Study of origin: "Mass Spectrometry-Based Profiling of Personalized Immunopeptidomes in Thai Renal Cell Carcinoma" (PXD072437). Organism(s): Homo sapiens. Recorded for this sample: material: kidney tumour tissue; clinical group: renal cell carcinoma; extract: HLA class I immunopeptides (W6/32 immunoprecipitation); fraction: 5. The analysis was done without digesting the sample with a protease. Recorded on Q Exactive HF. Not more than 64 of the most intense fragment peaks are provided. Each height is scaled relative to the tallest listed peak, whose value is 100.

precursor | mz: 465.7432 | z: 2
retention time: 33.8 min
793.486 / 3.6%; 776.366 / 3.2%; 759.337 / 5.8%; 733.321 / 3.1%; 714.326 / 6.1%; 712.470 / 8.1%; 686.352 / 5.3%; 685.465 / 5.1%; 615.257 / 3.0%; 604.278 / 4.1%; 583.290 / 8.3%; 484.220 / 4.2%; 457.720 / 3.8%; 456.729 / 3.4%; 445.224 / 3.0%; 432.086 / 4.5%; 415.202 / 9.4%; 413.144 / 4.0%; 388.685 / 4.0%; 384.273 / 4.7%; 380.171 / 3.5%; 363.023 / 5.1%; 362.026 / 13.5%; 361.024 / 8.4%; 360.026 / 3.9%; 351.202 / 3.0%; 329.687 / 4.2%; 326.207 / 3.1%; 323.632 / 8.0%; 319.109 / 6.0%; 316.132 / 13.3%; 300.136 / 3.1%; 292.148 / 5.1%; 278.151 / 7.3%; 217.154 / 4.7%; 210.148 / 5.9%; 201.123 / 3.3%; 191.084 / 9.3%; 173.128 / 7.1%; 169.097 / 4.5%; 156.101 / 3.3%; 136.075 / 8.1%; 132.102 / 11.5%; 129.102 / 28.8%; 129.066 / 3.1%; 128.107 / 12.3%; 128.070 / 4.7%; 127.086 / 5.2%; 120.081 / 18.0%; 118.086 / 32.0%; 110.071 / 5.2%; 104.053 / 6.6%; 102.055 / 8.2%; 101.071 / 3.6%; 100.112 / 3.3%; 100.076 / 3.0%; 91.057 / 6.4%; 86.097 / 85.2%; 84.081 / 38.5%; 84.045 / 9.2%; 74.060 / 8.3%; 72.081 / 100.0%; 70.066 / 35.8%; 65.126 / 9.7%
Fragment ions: 72.081 = imm V, 70.066 = imm P, 118.086 = y1, 316.132 = int(PAM[+15.9949]), 415.202 = b4, 583.290 = b6, 104.053 = imm M, 714.326 = b7, 217.154 = y2, 484.220 = int(PAM[+15.9949]PA), 300.136 = int(PAM), 100.076 = y1-H2O, 351.202 = b4-CH4SO
Candidates:
1. VPAM[+15.9949]PAMVV (95%)
Modified residues: oxidation on M4; Mass error: +0.4 ppm; Intensity explained: 34%; Backbone bonds with an ion: 4 of 8; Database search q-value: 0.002; Species: Homo sapiens; Residues whose order the peaks leave open: V1-M4, P5-A6